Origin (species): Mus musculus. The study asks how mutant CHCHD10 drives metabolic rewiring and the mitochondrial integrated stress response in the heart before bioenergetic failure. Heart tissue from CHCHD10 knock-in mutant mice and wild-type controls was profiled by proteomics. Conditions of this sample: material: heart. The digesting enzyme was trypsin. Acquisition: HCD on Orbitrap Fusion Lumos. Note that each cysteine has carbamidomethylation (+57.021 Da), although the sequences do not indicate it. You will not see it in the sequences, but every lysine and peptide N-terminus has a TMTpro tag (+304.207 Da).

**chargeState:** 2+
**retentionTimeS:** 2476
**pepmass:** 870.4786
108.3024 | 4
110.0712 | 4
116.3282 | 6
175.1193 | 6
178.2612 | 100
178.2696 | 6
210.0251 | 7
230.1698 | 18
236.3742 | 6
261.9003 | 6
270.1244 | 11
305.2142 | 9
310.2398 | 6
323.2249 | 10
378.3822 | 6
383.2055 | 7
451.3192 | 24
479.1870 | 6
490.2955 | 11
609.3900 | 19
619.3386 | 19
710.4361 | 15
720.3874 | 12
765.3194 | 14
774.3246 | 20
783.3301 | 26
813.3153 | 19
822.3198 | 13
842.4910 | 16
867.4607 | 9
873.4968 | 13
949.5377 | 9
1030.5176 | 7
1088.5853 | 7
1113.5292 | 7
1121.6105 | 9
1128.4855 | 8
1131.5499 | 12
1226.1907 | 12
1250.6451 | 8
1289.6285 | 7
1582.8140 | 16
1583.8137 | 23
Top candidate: GQETFYTASK
Certainty: near certain, 99%
Mods: only the fixed ones | Monoisotopic mass: 1738.9387 Da | Matched intensity: 30% | Organism: Mus musculus | Measured neutral mass: 1738.943 Da | Order taken from the database: G1-Q2, A8-S9
Annotation: y1 = 451.3192 | y3 = 609.3900 | y4 = 710.4361 | y5 = 873.4968 | y7 = 1121.6105 | y8 = 1250.6451 | b2 = 490.2955 | b3 = 619.3386 | b4 = 720.3874 | b5 = 867.4607 | b6 = 1030.5176 | b7 = 1131.5499 | b9 = 1289.6285 | whole tag = 305.2142